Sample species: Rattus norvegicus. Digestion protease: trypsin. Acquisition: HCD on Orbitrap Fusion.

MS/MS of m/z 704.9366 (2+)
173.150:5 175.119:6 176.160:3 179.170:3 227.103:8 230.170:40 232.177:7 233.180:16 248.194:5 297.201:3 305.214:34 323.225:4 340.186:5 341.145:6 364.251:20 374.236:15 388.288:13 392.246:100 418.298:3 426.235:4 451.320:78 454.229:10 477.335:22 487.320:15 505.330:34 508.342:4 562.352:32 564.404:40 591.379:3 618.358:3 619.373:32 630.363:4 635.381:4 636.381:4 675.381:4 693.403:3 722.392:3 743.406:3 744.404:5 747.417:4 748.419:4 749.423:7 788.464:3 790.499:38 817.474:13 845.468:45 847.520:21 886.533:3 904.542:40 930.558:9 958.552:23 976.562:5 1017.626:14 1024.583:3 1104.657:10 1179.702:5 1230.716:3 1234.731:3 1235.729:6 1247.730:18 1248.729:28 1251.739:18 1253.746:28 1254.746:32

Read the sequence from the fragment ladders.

Since the precursor at m/z 704.9366 has charge 2+, its neutral mass is 1407.859 Da.

Starting from water plus a proton (19.018), the y series reads from the C-terminus:
y1 451.320: +432.302 = K(+304.21)
y2 564.404: +113.084 = L/I
y4 790.499: +226.095 = a gap that may be E + P (this step gives no order)
y5 847.520: +57.021 = G
y6 904.542: +57.022 = G
y7 1017.626: +113.084 = L/I
MH+ exceeds the last y ion by 391.24, corresponding to S with the terminal +304.21

b-ion ladder, read starting at the N-terminus, from a single proton (1.007):
b1 392.246: +391.239 = S with the terminal +304.21
b2 505.330: +113.084 = L/I
b3 562.352: +57.022 = G
b4 619.373: +57.021 = G
b6 845.468: +226.095 = a gap that may be E + P (this step gives no order)
b7 958.552: +113.084 = L/I
From: last b ion; to: whole peptide (MH+ - H2O); difference: 432.30 = K(+304.21)

Partial sequence: [TMTpro]-SLGG[226.095 Da]LK[TMTpro]. L = Leu or Ile.

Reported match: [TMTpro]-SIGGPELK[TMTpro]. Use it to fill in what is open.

PE weighs 226.095, for the gap of 226.095.
Calculated mass 1407.858 Da; observed 1407.859 Da.

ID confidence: 99%
Annotation: 227.103 is int(PE) | 305.214 is cleaved tag | 340.186 is int(PEL) | 341.145 is int(GGPE) | 364.251 is a1 | 392.246 is b1 | 451.320 is y1 | 477.335 is a2 | 487.320 is b2-H2O | 505.330 is b2 | 562.352 is b3 | 564.404 is y2 | 591.379 is a4 | 619.373 is b4 | 790.499 is y4 | 817.474 is a6 | 845.468 is b6 | 847.520 is y5 | 886.533 is y6-H2O | 904.542 is y6 | 930.558 is a7 | 958.552 is b7 | 1017.626 is y7